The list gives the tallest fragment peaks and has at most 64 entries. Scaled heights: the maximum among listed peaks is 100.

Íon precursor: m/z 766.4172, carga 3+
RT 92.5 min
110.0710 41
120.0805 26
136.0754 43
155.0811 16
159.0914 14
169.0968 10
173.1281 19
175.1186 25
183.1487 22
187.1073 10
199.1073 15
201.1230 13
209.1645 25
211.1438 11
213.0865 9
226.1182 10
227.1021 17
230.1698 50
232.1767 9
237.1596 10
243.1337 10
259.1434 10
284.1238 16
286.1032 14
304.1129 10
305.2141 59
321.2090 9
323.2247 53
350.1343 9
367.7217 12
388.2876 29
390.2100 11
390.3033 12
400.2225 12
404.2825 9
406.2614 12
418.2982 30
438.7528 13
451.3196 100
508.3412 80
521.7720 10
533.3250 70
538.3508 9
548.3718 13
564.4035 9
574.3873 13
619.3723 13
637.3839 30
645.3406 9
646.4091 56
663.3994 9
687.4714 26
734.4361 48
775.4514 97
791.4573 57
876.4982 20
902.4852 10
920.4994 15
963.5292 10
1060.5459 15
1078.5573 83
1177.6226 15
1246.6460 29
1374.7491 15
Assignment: [TMTpro]-LDIETSDVSLEGPEGK[TMTpro]
Certainty: 0.99
Molecular formula: C87[13C]14H167N19[15N]4O36
Monoisotopic mass: 2296.2295 Da
Mass error: +0.1 ppm
Explained intensity: 64%
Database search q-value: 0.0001
From protein: AHNAK nucleoprotein (Ahnak, E9Q616)
Order not shown by the fragments: S9-L10
Interpreted peaks: internal GP = 155.0811, internal VS-H2O = 169.0968, internal SL-CO = 173.1281, internal VS = 187.1073, internal PE-CO = 199.1073, internal SL = 201.1230, internal PE = 227.1021, internal IE = 243.1337, internal EGP = 284.1238, internal TSD-H2O = 286.1032, internal TSD = 304.1129, whole tag = 305.2141, y4++ = 367.7217, a1 = 390.3033, b1 = 418.2982, y1 = 451.3196, y2 = 508.3412, b2 = 533.3250, y3-H2O = 619.3723, y3 = 637.3839, b3 = 646.4091, y4 = 734.4361, b4 = 775.4514, y5 = 791.4573, b5 = 876.4982, y6-H2O = 902.4852, y6 = 920.4994, b6 = 963.5292, b7-H2O = 1060.5459, b7 = 1078.5573, b8 = 1177.6226, b9-H2O = 1246.6460

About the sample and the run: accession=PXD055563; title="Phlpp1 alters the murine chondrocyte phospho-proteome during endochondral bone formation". The sample was prepared from Mus musculus. Recorded for this sample: material: chondrocytes; extract: total protein (unenriched); fraction: 07. The enzyme used for digestion was trypsin. Note that the instrument was Orbitrap Fusion Lumos.